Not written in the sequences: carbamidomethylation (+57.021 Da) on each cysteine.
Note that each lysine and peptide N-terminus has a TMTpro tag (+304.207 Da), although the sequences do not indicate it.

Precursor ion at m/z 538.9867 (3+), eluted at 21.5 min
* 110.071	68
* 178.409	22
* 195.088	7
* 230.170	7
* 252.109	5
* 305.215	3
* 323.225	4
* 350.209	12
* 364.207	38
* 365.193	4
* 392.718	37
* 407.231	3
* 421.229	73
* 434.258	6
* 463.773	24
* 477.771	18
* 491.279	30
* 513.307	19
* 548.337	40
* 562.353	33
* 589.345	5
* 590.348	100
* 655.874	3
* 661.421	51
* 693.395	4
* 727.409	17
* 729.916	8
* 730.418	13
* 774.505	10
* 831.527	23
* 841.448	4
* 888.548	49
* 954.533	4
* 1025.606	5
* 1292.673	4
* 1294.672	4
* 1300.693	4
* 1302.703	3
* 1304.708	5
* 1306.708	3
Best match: EGVHGGLIN(-17.03)K 75%
Peaks accounted for: 548.34 y2+; 661.42 y3+; 774.51 y4+; 831.53 y5+; 888.55 y6+; 1025.61 y7+; 513.31 y7++; 434.26 b1+; 491.28 b2+; 590.35 b3+; 727.41 b4+; 364.21 b4++; 392.72 b5++; 841.45 b6+; 421.23 b6++; 954.53 b7+; 477.77 b7++; 562.35 a3+; 195.09 HG internal; 252.11 HGG internal; 365.19 HGGL internal; 110.07 immonium H; 305.22 tag ion

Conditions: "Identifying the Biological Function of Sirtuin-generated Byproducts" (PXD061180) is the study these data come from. Sample organism: Homo sapiens. Sample details: strain: HCT116; material: cell lysate; extract: soluble fraction after 48-58 °C heat gradient; multiplexed treatments: water control, O-acetyl-ADP-ribose, ADP-ribose, nicotinamide, NAD, AMP (1 mM each). The proteins had been digested by trypsin. The instrument was Orbitrap Fusion Lumos, and the fragmentation method was HCD.